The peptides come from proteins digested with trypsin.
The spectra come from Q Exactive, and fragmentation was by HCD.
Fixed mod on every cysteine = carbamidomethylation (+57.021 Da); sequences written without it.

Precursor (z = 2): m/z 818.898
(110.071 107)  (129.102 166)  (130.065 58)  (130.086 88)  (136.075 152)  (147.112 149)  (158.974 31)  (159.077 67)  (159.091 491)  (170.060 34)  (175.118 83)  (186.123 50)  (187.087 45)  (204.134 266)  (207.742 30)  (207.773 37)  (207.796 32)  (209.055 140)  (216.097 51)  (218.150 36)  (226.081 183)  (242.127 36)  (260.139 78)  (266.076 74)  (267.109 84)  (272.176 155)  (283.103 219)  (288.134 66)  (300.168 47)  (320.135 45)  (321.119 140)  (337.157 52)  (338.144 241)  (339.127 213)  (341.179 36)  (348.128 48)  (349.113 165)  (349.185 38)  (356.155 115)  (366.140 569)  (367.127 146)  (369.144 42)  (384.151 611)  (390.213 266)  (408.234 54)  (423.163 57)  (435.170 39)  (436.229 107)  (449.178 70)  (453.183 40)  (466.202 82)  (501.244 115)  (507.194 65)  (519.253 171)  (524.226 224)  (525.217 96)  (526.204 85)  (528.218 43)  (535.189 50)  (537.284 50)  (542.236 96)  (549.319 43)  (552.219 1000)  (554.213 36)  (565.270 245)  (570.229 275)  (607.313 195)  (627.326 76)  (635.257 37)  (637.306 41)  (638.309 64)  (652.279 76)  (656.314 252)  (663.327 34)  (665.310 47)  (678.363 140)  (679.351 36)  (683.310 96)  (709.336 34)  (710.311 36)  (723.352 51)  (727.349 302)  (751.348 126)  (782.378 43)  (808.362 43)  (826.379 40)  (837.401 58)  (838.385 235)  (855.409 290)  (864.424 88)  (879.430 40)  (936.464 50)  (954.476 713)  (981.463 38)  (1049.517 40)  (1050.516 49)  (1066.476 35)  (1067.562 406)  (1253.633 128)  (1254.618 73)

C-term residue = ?
That is lysine (K).

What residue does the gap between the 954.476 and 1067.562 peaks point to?
The distance between the peaks is 113.086, which fits the residue mass of leucine or isoleucine (L/I), 113.084.

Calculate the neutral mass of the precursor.
Neutral mass = 2 × (m/z − 1.00728) = 1635.781 Da.

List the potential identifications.
(pyro)-QNGTWIVQAHEWGK (0.99)

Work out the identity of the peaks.
110.071 (imm. H), 129.102 (y(1)-18), 130.086 (y(1)-17), 147.112 (y(1)), 159.077 (internal GT), 159.091 (imm. W), 186.123 (y(2)-18), 204.134 (y(2)), 209.055 (b(2)-17), 226.081 (b(2)), 260.139 (internal TW-28), 266.076 (b(3)-17), 267.109 (internal HE), 272.176 (internal WI-28), 283.103 (b(3)), 288.134 (internal TW), 300.168 (internal WI), 320.135 (internal AHE-18), 338.144 (internal AHE), 356.155 (a(4)), 366.140 (b(4)-18), 367.127 (b(4)-17), 384.151 (b(4)), 390.213 (y(3)), 436.229 (internal VQAH), 466.202 (internal QAHE), 501.244 (y(4)-18), 519.253 (y(4)), 524.226 (internal AHEW), 542.236 (a(5)), 552.219 (b(5)-18), 570.229 (b(5)), 627.326 (y(10)^2), 638.309 (y(5)-18), 656.314 (y(5)), 665.310 (b(6)-18), 683.310 (b(6)), 709.336 (y(6)-18), 727.349 (y(6)), 782.378 (b(7)), 837.401 (y(7)-18), 838.385 (y(7)-17), 855.409 (y(7)), 936.464 (y(8)-18), 954.476 (y(8)), 1067.562 (y(9)), 1253.633 (y(10))

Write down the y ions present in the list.
y1, y2, y3, y4, y5, y6, y7, y8, y9 and y10.

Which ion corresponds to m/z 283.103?
That's b(3) at m/z 283.103, in other words the first 3 residues (QNG), charge 1+.